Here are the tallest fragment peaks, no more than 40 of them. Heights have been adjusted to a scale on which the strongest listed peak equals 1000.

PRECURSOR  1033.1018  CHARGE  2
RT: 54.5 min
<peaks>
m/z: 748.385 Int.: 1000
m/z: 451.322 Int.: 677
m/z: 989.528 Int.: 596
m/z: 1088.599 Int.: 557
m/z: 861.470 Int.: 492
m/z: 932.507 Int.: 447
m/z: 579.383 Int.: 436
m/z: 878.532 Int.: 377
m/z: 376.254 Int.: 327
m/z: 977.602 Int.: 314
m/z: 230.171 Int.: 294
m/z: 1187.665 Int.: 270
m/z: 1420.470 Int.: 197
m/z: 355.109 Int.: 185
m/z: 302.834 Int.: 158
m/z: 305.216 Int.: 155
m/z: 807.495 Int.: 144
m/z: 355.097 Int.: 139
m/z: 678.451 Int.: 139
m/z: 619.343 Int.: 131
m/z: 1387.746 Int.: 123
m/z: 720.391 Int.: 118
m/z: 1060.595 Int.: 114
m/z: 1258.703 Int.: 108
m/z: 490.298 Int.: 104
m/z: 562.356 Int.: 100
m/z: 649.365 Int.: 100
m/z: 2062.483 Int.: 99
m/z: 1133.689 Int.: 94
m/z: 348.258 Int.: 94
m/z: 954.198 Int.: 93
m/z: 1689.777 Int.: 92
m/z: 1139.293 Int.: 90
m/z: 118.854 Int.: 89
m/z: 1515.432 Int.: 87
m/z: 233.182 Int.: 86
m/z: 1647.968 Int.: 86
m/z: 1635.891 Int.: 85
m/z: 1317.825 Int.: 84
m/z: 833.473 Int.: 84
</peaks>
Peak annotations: [(451.32, "y(1)"), (579.38, "y(2)"), (678.45, "y(3)"), (807.50, "y(4)"), (878.53, "y(5)"), (977.60, "y(6)"), (1133.69, "y(8)"), (1317.83, "y(10)"), (376.25, "b(1)"), (490.30, "b(2)"), (619.34, "b(3)"), (748.39, "b(4)"), (861.47, "b(5)"), (932.51, "b(6)"), (989.53, "b(7)"), (1088.60, "b(8)"), (1187.67, "b(9)"), (1258.70, "b(10)"), (1387.75, "b(11)"), (562.36, "y(2)-NH3"), (348.26, "a(1)"), (720.39, "a(4)"), (833.47, "a(5)"), (305.22, "whole tag")]
Assignment: (tmtpro)-ANEELAGVVAEVQK(tmtpro) (0.99)
Modified residues: a TMTpro tag on the N-terminus and a TMTpro tag on K14; Elemental formula: C78[13C]14H155N19[15N]4O29; Calculated mass: 2064.1712 Da; Cleavages seen: 13 of 13; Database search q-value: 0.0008; Protein: Arginase-1 (Arg1, Q61176); Position in protein: 76-89; Precursor neutral mass: 2064.189 Da

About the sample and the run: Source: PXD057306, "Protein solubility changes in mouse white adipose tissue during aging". Organism(s): Mus musculus. Sample details: run type: fraction series; material: white adipose tissue; fraction: basic pH reverse phase fraction 26. Digestion enzyme: trypsin. Fragmentation by HCD; spectra measured on Q Exactive HF.